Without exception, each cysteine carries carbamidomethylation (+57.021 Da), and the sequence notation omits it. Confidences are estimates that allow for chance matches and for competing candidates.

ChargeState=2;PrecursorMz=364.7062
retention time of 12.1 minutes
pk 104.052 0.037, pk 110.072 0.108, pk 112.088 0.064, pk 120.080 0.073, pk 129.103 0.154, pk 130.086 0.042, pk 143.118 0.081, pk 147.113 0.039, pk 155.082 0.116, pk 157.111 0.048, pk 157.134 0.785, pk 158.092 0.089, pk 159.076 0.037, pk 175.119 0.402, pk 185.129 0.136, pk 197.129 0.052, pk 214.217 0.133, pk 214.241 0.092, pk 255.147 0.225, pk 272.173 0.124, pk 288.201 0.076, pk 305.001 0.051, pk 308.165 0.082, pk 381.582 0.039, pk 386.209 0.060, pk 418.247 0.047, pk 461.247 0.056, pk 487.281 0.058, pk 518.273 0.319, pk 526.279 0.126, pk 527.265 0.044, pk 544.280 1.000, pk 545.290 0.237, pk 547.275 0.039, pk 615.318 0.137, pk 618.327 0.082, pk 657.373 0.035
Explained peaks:
175.119,y1+
272.173,y2+
386.209,y3+
544.280,y5+
657.373,y6+
185.129,b2+
158.092,y1-NH3+
255.147,y2-NH3+
526.279,y5-H2O+
527.265,y5-NH3+
157.134,a2+
159.076,int. GT
112.088,Imm-R-NH3
Candidate: ALGTNPR (confidence 95%)
Modified residues: none | Chemical formula: C30H53N11O10 | Theoretical neutral mass: 727.3977 Da | Mass error: +0.2 ppm | Explained intensity: 59% | Cleavages seen: 5 of 6 | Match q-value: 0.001 | Source protein: Putative 4-hydroxy-4-methyl-2-oxoglutarate aldolase (rraA, P9WGY3) | Location: 114-120

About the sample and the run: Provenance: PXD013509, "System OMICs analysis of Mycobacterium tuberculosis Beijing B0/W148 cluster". The biological source of the sample is Mycobacterium tuberculosis. Sample conditions: material: cells; medium: Middlebrook 7H9 with OADC; extract: whole-cell lysate, in-gel trypsin digest. Digestion was done with trypsin. Acquired on Q Exactive.